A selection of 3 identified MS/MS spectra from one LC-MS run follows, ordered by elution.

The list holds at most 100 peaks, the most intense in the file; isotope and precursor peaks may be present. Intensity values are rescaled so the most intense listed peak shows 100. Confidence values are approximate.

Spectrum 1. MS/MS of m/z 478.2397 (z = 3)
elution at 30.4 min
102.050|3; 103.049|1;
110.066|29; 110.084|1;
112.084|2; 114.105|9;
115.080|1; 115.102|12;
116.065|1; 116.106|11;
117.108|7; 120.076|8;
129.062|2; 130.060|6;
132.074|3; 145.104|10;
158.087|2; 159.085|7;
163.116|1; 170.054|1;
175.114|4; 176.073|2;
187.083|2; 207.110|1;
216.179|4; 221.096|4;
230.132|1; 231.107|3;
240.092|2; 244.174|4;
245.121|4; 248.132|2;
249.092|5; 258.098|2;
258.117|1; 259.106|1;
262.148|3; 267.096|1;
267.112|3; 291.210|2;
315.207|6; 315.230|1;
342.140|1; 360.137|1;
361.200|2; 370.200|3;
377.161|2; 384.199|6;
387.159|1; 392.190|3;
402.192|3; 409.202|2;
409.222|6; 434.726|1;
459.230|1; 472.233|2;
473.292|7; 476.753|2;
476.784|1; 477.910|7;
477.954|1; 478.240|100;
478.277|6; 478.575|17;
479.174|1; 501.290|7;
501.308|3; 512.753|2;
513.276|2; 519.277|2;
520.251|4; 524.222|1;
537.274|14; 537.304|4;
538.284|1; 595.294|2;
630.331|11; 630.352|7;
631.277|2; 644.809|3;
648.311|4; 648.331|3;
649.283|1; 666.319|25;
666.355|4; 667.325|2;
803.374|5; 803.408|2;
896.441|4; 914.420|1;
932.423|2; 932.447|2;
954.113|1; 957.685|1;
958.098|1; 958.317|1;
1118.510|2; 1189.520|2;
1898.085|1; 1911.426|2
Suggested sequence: (itraq4)-VAWEHEQFSR
Confidence: confident
Competing matches: none
Matched intensity: 61%; Order not shown by the fragments: S9-R10
Fragment assignments:
114.105,reporter
115.102,reporter
116.106,reporter
117.108,reporter
216.179,a1
244.174,b1
245.121,y2-NH3
262.148,y2
315.207,b2
384.199,b5²⁺
392.190,y3-NH3
402.192,y6²⁺
409.222,y3
472.233,parent-H2O³⁺
473.292,a3
478.240,parent³⁺
478.575,parent³⁺ isotope
501.290,b3
512.753,b7²⁺
519.277,y4-H2O
520.251,y4-NH3
524.222,internal AWEH
537.274,y4
630.331,b4
648.311,y5-H2O
649.283,y5-NH3
666.319,y5
667.325,y5 isotope
803.374,y6
896.441,b6
914.420,y7-H2O
932.423,y7
1118.510,y8
1189.520,y9

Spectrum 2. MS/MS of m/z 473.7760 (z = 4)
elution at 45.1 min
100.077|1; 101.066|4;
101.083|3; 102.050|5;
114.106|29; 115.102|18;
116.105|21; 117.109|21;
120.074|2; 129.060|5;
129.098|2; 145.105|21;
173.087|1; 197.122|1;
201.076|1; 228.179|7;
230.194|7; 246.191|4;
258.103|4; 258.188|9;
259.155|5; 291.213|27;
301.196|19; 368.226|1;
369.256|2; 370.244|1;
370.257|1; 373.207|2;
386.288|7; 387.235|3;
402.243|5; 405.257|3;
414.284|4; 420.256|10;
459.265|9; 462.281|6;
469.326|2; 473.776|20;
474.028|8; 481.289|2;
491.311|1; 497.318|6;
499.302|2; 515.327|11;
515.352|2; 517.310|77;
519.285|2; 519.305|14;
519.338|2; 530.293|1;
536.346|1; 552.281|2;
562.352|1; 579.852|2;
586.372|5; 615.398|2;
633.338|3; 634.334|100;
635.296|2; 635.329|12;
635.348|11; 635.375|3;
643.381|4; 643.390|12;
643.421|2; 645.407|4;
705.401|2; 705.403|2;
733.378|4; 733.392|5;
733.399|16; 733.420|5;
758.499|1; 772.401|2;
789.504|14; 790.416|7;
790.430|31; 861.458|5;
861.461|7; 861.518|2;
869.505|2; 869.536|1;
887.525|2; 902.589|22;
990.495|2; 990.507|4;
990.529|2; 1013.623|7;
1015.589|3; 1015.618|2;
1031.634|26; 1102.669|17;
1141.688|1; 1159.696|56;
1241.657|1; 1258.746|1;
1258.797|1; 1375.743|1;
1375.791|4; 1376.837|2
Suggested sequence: (itraq4)-LFGGDVGAELK(itraq4)PEK(itraq4)
Confidence: confident
Competing matches: none
Matched intensity: 70%; Order not shown by the fragments: none
Fragment assignments:
114.106,reporter
115.102,reporter
116.105,reporter
117.109,reporter
230.194,a1
258.188,b1
259.155,y3²⁺
291.213,y1
368.226,y7³⁺
370.257,internal K(itraq4)P
386.288,internal LK(itraq4)
387.235,y8³⁺
402.243,y2-H2O
405.257,b2
420.256,y2
462.281,b3
473.776,parent⁴⁺
474.028,parent⁴⁺ isotope
491.311,a4
497.318,internal ELK(itraq4)-H2O
499.302,y3-H2O
515.327,internal ELK(itraq4)
517.310,y3
519.305,b4
634.334,b5
705.403,a6
733.399,b6
772.401,b7-H2O
789.504,y4
790.416,b7
861.458,b8
902.589,y5
990.507,b9
1013.623,y6-H2O
1031.634,y6
1102.669,y7
1141.688,y8-H2O
1159.696,y8
1258.746,y9
1375.791,b11

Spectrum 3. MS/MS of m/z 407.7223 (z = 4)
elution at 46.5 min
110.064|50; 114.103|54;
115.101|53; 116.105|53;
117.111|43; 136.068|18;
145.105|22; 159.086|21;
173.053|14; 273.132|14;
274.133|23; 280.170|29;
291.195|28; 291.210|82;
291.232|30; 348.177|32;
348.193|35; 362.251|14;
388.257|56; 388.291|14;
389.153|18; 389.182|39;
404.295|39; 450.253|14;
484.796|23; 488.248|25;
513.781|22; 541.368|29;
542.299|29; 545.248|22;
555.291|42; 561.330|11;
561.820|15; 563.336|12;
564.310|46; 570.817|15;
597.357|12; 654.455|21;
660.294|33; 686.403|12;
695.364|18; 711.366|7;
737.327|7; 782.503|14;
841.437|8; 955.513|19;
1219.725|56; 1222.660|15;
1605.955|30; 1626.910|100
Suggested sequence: (itraq4)-EDVGDWQIHLK(itraq4)
Confidence: confident
Competing matches: none
Matched intensity: 35%; Order not shown by the fragments: E1-D2, Q7-I8
Fragment assignments:
114.103,reporter
116.105,reporter
117.111,reporter
291.210,y1
389.182,b2
404.295,y2
484.796,y6²⁺
488.248,b3
541.368,y3
542.299,y7²⁺
561.820,y8-H2O²⁺
570.817,y8²⁺
660.294,b5
782.503,y5
1222.660,y9-NH3

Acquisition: The sample is from Arabidopsis thaliana. Conditions of this sample: material: root; fraction: SCX fraction 48. The digest was prepared with trypsin. The experiment used TripleTOF 5600 as its mass spectrometer.